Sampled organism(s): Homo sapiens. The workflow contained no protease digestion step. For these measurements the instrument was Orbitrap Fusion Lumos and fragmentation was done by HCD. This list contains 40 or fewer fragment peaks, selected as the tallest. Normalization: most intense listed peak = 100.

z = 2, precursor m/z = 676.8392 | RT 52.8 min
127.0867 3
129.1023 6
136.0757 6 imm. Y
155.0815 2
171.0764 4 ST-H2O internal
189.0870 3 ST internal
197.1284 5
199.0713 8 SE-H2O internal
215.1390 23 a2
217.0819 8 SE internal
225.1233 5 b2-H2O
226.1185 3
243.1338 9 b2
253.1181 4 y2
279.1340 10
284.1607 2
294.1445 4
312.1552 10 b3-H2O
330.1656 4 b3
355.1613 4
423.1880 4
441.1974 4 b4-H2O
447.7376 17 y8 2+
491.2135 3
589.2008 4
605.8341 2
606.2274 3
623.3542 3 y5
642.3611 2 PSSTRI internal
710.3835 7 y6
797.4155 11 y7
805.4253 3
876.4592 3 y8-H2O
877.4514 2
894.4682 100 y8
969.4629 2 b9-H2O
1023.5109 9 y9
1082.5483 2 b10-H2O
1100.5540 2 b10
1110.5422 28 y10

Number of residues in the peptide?
It has 12 residues.

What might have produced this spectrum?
{"ELSEPSSTRIYA": "99%"}

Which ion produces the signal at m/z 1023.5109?
The ion observed at m/z 1023.5109 is y9. It represents the last 9 residues (EPSSTRIYA), charge 1+.

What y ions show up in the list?
y2, y5, y6, y7, y8, y9 and y10.

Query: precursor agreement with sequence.
The theoretical value, m/z 676.8383, yields a relative error of +1.4 ppm.